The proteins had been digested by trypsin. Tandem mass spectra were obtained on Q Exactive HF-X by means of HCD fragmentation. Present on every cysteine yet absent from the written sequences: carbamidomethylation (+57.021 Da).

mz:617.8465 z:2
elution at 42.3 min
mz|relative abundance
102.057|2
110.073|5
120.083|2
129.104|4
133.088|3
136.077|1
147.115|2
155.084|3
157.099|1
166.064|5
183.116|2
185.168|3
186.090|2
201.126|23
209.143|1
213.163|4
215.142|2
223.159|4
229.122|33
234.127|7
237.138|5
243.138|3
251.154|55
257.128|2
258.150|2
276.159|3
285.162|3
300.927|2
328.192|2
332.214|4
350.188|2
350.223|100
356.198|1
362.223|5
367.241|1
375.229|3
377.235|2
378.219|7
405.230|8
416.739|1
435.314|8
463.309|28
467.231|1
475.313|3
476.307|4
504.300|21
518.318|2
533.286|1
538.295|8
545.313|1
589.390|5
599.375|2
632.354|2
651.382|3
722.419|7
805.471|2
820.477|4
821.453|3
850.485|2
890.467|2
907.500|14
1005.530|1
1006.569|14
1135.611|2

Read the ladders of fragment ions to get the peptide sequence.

Converting the precursor at m/z 617.8465 (2+) to neutral mass gives 1233.678 Da.

y series, read from the C-terminus, beginning at water plus a proton (19.018):
y1 147.115: +128.097 = K
y2 276.159: +129.044 = E
y3 375.229: +99.070 = V
y4 538.295: +163.066 = Y
y5 651.382: +113.087 = L/I
y6 722.419: +71.037 = A
y7 850.485: +128.066 = Q
y8 907.500: +57.015 = G
y9 1006.569: +99.069 = V
y10 1135.611: +129.042 = E
Spacing between the final y ion and MH+: 99.07 = V

The b ions, taken from the N-terminus, build up from a proton (1.007):
b2 229.122: +228.115 = a gap that may be D + L/I, or E + V (this step gives no order)
b3 328.192: +99.070 = V

The peptide that matches is VEVGQAIYVEK, with a calculated mass of 1233.661 Da. Note that the steps do not separate L from I.

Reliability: firm, 99%
Ion assignments: 229.122 b2; 201.126 a2; 1006.569 y9; 907.500 y8; 538.295 y4; 722.419 y6; 129.104 y1-H2O; 375.229 y3; 651.382 y5; 276.159 y2; 285.162 int(VGQ); 147.115 y1; 258.150 y2-H2O; 850.485 y7; 102.057 Imm-E; 1135.611 y10; 328.192 b3; 890.467 y8-NH3; 257.128 int(GQA); 356.198 int(VGQA); 136.077 Imm-Y; 416.739 y7-H2O++